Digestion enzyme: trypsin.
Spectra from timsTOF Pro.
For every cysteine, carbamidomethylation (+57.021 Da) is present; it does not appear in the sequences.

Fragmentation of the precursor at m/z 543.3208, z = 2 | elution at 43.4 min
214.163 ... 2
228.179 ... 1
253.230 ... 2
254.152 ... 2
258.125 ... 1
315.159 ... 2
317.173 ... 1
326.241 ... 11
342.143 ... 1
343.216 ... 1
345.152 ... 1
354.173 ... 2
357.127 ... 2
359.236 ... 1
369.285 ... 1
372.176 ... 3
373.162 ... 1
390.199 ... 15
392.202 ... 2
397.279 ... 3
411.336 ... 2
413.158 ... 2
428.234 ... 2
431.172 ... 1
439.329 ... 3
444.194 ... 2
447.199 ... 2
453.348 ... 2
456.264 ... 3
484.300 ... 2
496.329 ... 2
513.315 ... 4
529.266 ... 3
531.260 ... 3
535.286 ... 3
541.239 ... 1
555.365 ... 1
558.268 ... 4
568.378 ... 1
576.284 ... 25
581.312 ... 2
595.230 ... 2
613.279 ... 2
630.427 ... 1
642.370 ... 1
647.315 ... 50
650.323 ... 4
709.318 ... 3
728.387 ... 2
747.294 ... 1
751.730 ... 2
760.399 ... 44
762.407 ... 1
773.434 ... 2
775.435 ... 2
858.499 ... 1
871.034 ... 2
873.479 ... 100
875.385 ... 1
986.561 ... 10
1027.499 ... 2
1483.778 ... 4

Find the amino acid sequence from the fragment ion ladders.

The precursor appears at m/z 543.3208 with charge 2+; its neutral mass is 1084.627 Da.

The y-ion series, read from the C-terminus, with a start of 19.018 (water plus a proton):
y ion 390.199: +371.181 = a gap, left open
y ion 576.284: +186.085 = W
y ion 647.315: +71.031 = A
y ion 760.399: +113.084 = L/I
y ion 873.479: +113.080 = L/I
y ion 986.561: +113.082 = L/I
From the last y ion to the whole peptide (MH+): 99.07 = V

The b ladder begins at 1.007 (a proton) and is read from the N-terminus:
b ion 326.241: +325.234 = a gap, left open
b ion 439.329: +113.088 = L/I

From these steps alone: VLLLAW[371.181 Da]. Mass does not tell L from I, so L stands for either.

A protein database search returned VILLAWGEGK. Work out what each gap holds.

371.181 = GEGK (calculated 371.180)
The peptide's calculated mass is 1084.628 Da.

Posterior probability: 99%
What each peak is: 258.125 is AW internal, 315.159 is y6-H2O++, 326.241 is b3+, 390.199 is y4+, 411.336 is a4+, 428.234 is y8-H2O++, 439.329 is b4+, 558.268 is y5-H2O+, 576.284 is y5+, 647.315 is y6+, 760.399 is y7+, 873.479 is y8+, 986.561 is y9+